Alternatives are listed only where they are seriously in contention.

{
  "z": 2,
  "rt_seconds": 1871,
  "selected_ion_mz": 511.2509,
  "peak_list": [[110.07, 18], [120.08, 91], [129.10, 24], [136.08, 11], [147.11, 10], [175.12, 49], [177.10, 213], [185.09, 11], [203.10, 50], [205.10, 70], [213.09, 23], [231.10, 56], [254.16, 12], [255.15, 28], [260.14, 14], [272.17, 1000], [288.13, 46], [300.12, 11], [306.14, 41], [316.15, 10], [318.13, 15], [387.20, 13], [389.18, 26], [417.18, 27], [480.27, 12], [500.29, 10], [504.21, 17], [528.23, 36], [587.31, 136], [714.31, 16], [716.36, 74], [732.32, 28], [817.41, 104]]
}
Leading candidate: GFTESLDPR
Match confidence: 0.99
Mods: none
Elemental formula: C44H68N12O16
Explained intensity: 92%
Backbone bonds with an ion: 6 of 8
Neutral mass: 1020.487 Da
Residues the ladder does not order: G1-F2, S5-L6
Fragment ions:
120.08  F immonium
175.12  y1
177.10  a2
185.09  int(DP-28)
203.10  int(TE-28)
205.10  b2
213.09  int(DP)
231.10  int(TE)
254.16  y2-18
255.15  y2-17
272.17  y2
288.13  b3-18
300.12  int(TES-18)
306.14  b3
316.15  int(SLD)
318.13  int(TES)
387.20  y3
417.18  b4-18
504.21  b5-18
587.31  y5
716.36  y6
732.32  b7-18
817.41  y7

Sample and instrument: The sample: run type: standard. Fragmentation mode: HCD. Origin: chemical peptide synthesis.